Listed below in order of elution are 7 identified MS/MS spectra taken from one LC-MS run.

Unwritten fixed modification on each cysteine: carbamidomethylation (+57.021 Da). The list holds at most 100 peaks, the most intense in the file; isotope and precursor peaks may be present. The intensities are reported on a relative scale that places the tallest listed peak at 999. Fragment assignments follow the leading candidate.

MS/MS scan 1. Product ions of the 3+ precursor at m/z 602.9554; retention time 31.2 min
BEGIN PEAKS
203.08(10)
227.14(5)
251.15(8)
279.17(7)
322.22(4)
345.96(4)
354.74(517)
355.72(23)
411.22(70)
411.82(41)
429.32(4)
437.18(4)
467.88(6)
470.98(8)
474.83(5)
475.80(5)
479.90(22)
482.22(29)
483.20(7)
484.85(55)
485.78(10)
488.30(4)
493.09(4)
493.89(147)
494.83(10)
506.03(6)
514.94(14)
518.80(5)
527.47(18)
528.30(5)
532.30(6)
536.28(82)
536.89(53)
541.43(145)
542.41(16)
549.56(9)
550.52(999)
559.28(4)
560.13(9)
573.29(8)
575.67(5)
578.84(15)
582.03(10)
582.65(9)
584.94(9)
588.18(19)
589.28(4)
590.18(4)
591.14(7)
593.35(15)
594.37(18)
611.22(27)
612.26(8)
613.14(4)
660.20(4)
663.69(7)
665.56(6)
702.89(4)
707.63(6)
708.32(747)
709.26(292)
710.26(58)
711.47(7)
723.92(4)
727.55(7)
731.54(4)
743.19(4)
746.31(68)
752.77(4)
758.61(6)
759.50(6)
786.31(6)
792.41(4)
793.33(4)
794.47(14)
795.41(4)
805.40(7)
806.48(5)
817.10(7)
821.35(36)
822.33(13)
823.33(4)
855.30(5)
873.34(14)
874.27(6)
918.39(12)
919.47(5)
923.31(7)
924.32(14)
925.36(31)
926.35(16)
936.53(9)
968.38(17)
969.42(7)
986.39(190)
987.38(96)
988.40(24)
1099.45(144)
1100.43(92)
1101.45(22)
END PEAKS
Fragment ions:
354.74 → y5^2+
411.22 → y6^2+
482.22 → y3
483.20 → y3 isotope
484.85 → b9-18^2+
493.89 → b9^2+
541.43 → b10-18^2+
550.52 → b10^2+
611.22 → y4
612.26 → y4 isotope
708.32 → y5
709.26 → y5 isotope
821.35 → y6
822.33 → y6 isotope
986.39 → b9
987.38 → b9 isotope
1099.45 → b10
1100.43 → b10 isotope
Putative peptide: ALEHGDYSLLPECFR
Assignment confidence: 0.90
Molecular formula: C80H119N21O25S; Bond coverage: 4 of 14; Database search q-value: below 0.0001

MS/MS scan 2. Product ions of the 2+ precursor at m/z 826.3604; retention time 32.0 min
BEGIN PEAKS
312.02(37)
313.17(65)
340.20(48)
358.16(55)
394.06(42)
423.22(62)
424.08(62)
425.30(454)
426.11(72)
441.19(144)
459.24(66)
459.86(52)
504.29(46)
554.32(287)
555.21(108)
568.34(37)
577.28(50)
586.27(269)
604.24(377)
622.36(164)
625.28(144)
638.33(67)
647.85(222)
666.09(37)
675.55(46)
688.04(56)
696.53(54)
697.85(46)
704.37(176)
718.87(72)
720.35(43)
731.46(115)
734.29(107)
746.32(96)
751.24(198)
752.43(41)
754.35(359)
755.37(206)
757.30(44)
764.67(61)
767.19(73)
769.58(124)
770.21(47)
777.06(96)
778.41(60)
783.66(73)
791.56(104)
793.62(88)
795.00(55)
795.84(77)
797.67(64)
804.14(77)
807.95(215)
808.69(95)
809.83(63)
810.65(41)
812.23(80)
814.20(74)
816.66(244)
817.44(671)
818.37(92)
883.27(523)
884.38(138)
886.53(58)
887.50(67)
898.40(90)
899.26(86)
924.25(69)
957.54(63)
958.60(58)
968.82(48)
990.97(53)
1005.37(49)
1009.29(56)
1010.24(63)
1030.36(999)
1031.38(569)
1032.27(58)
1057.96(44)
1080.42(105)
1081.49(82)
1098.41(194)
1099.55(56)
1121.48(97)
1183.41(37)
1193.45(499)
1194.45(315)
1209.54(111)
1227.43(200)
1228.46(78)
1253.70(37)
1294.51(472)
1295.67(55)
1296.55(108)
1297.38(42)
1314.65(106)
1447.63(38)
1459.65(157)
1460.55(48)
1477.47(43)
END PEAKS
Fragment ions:
340.20 → b3-18
358.16 → b3
425.30 → y3
426.11 → y3 isotope
441.19 → b4-18
459.24 → b4
554.32 → y4
555.21 → y4 isotope
604.24 → b5-18
622.36 → b5
625.28 → y5
647.85 → y10^2+
704.37 → y11^2+
751.24 → b6-18
752.43 → b6-18 isotope
754.35 → y6
755.37 → y6 isotope
817.44 → p-18^2+
883.27 → y7
884.38 → y7 isotope
898.40 → b7
1009.29 → b8-18
1030.36 → y8
1031.38 → y8 isotope
1080.42 → b9-18
1081.49 → b9-18 isotope
1098.41 → b9
1099.55 → b9 isotope
1193.45 → y9
1194.45 → y9 isotope
1209.54 → b10-18
1227.43 → b10
1228.46 → b10 isotope
1294.51 → y10
1295.67 → y10 isotope
1296.55 → b11-18
1297.38 → b11-18 isotope
1477.47 → b12
Putative peptide: EDLTYFEEAESYR
Assignment confidence: 0.99
Molecular formula: C73H102N16O28; Bond coverage: 10 of 12; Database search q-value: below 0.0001

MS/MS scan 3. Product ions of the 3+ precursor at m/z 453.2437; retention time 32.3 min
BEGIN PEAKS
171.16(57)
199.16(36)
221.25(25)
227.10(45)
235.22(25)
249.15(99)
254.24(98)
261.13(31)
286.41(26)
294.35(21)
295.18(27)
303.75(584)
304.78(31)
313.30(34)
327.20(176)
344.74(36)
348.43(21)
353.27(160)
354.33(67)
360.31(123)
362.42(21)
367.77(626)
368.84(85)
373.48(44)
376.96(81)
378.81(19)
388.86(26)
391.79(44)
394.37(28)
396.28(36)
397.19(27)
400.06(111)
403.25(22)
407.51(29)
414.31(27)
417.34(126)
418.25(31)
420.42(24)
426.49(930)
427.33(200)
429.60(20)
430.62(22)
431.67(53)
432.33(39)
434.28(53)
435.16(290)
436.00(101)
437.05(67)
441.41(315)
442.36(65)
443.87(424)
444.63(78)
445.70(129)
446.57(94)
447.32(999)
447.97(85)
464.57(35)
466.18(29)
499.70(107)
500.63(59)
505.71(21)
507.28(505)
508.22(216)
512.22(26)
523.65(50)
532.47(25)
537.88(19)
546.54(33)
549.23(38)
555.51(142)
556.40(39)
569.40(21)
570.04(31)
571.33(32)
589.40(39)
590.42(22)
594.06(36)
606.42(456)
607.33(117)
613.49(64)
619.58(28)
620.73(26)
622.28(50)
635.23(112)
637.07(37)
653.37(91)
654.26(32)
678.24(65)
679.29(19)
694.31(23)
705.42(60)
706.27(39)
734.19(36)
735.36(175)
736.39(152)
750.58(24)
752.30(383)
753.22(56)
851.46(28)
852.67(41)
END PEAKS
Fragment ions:
249.15 → b2
254.24 → y4^2+
261.13 → y2
303.75 → y5^2+
327.20 → b6^2+
353.27 → y6^2+
360.31 → y3
367.77 → b7-18^2+
376.96 → b7^2+
417.34 → b8-18^2+
426.49 → b8^2+
445.70 → y8^2+
447.32 → p-18^3+
499.70 → b9^2+
507.28 → y4
508.22 → y4 isotope
555.51 → y10^2+
606.42 → y5
607.33 → y5 isotope
635.23 → b6-18
653.37 → b6
654.26 → b6 isotope
705.42 → y6
752.30 → b7
753.22 → b7 isotope
851.46 → b8
Putative peptide: TFGYPSVVFVNK
Assignment confidence: 0.99
Molecular formula: C66H96N14O17; Bond coverage: 7 of 11; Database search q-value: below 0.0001

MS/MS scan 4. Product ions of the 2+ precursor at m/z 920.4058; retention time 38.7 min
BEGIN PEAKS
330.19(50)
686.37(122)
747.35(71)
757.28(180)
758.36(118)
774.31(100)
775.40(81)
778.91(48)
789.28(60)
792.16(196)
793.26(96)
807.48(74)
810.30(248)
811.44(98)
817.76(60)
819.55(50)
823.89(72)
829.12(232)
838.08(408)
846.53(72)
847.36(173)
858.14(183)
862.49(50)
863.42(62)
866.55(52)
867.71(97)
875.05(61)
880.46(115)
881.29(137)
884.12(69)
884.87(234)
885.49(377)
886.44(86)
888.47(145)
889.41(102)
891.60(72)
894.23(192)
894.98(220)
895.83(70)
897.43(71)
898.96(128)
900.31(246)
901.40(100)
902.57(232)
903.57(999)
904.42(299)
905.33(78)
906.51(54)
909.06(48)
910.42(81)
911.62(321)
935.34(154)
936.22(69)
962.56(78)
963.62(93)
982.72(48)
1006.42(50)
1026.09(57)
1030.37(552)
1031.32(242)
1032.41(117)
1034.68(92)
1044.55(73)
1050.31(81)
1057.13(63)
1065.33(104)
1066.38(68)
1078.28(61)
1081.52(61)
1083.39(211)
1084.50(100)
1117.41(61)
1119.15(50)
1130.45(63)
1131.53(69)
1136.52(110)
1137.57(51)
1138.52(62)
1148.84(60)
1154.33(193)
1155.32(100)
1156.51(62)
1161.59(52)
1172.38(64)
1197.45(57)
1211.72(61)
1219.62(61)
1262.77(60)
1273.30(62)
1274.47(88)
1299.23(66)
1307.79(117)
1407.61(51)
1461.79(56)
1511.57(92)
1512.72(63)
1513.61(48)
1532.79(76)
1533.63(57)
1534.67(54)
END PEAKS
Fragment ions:
686.37 → y5
757.28 → y6
810.30 → b8
811.44 → b8 isotope
911.62 → p-18^2+
1030.37 → y8
1031.32 → y8 isotope
1065.33 → b10-18
1083.39 → b10
1084.50 → b10 isotope
1136.52 → b11-18
1154.33 → b11
1155.32 → b11 isotope
1511.57 → b14
1512.72 → b14 isotope
Putative peptide: SYQTSGSVCIAGNWYF
Assignment confidence: 0.90
Molecular formula: C83H114N20O26S; Bond coverage: 4 of 15; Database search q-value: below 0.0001

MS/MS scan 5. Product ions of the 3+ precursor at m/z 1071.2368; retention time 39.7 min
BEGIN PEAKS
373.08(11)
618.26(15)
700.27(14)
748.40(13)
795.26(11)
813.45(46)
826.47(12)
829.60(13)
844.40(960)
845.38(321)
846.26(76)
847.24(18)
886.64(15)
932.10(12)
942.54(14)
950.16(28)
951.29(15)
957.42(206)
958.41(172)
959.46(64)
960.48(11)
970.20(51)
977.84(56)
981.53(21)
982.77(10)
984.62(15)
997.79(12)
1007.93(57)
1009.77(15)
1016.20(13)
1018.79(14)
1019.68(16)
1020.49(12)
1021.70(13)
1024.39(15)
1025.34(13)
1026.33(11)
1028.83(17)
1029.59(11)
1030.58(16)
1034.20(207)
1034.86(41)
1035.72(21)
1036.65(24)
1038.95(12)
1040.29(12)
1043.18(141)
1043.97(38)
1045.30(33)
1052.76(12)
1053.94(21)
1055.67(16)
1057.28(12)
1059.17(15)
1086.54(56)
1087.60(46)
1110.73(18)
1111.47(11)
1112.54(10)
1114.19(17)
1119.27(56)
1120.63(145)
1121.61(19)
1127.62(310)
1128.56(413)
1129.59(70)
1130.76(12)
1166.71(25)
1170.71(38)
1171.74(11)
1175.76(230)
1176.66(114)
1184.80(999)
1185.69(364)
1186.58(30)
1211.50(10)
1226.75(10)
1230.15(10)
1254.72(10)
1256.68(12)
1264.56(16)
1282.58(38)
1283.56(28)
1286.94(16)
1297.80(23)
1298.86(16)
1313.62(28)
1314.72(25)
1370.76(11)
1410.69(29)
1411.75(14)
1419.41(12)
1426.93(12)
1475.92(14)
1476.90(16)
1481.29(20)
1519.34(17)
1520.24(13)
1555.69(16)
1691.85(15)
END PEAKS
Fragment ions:
844.40 → y7
845.38 → y7 isotope
950.16 → b17^2+
957.42 → y8
1034.20 → b19-18^2+
1043.18 → b19^2+
1086.54 → b10
1087.60 → b10 isotope
1119.27 → b21-18^2+
1127.62 → y10
1128.56 → b21^2+
1166.71 → b11-17
1175.76 → b22-18^2+
1184.80 → b22^2+
1297.80 → b24^2+
Putative peptide: KPIAGTEEFIPCDTLLLSVGLIPENEISR
Assignment confidence: 0.85
Molecular formula: C143H235N35O46S; Bond coverage: 6 of 28; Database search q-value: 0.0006

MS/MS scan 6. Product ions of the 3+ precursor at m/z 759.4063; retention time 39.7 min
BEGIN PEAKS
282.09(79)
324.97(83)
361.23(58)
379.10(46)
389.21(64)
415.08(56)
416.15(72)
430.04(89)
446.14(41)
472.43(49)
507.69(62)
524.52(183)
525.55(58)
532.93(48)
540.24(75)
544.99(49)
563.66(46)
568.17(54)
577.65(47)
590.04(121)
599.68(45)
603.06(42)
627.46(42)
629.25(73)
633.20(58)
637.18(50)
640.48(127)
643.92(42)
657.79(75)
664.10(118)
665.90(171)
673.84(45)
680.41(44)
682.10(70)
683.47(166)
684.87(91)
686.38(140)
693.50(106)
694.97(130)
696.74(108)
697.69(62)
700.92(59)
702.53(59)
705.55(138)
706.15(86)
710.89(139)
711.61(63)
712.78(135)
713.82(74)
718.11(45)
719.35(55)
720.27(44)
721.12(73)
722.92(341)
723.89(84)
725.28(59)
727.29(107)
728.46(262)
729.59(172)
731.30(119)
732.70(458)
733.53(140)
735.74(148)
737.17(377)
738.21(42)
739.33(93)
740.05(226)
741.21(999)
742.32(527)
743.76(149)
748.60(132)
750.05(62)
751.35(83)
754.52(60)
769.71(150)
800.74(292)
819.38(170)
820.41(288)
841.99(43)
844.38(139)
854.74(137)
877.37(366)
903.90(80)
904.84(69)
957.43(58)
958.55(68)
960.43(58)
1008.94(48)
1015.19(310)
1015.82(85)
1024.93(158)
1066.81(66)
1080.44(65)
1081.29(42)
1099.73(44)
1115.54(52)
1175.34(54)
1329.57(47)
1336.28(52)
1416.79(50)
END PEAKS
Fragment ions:
361.23 → y3
640.48 → b6
712.78 → y13^2+
739.33 → b7
741.21 → y14^2+
769.71 → y15^2+
819.38 → y16^2+ or y7-18
820.41 → b17^2+ or y7-17
877.37 → b18^2+
958.55 → b19^2+
1015.19 → b20^2+
1024.93 → y20^2+
Putative peptide: NLEIAVVGGGDTAIEEAIYLTK
Assignment confidence: 0.99
Molecular formula: C101H166N24O35; Bond coverage: 8 of 21; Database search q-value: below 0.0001

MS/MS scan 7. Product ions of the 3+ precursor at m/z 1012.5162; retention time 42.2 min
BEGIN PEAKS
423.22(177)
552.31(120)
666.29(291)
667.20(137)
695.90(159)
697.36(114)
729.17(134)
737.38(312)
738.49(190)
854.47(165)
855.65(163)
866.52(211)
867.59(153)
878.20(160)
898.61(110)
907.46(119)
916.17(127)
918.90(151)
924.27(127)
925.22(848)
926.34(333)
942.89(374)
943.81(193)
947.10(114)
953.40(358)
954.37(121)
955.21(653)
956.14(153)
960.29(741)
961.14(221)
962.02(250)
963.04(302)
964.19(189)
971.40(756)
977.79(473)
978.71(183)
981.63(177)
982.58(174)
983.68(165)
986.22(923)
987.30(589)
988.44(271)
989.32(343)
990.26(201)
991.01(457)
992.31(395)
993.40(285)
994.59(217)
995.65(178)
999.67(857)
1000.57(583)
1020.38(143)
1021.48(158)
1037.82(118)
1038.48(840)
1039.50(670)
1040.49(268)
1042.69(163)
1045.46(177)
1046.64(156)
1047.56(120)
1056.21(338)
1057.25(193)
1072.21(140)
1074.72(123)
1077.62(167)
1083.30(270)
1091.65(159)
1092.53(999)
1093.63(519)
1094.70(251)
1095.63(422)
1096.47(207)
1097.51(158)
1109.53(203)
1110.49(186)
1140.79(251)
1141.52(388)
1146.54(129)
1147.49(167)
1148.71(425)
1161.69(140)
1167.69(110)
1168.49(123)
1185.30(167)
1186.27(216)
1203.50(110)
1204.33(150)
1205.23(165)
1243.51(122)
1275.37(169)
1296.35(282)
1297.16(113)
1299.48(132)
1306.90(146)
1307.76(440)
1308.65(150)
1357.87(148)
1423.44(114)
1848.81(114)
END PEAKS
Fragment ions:
423.22 → y3
552.31 → y4
666.29 → y5
667.20 → y5 isotope
737.38 → y6
738.49 → y6 isotope
854.47 → b8
866.52 → y7
878.20 → b17^2+ or y16^2+
907.46 → b9-18
925.22 → b9
926.34 → b9 isotope
942.89 → y17^2+
953.40 → y8
954.37 → y8 isotope
955.21 → b19-18^2+
971.40 → y18^2+
999.67 → y19^2+
1021.48 → b10-17
1038.48 → b10
1039.50 → b10 isotope
1056.21 → y20^2+
1077.62 → b11-18
1091.65 → y21^2+
1095.63 → b11
1096.47 → b11 isotope
1109.53 → y10
1357.87 → b27^2+
Putative peptide: DIAVNDIIAIGGQEFVVTAVGSEANETFR
Assignment confidence: 0.99
Molecular formula: C133H211N35O46; Bond coverage: 13 of 28; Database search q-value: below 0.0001

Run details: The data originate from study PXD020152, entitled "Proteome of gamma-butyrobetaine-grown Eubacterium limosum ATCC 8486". The analysed material came from Eubacterium limosum. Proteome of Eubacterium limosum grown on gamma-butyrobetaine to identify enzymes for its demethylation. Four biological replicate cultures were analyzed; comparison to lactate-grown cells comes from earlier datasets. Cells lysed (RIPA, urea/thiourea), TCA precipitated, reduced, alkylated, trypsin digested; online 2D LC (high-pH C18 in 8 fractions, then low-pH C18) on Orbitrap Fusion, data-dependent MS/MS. Conditions of this sample: strain: ATCC 8486; genome: CP019962.1; material: cells; treatment: gamma-butyrobetaine as growth substrate; dose: 50 mM; medium: defined anaerobic low salt medium. Proteolytic enzyme: trypsin. Acquired on Orbitrap Fusion. Fragment m/z values are accurate only to about 0.5.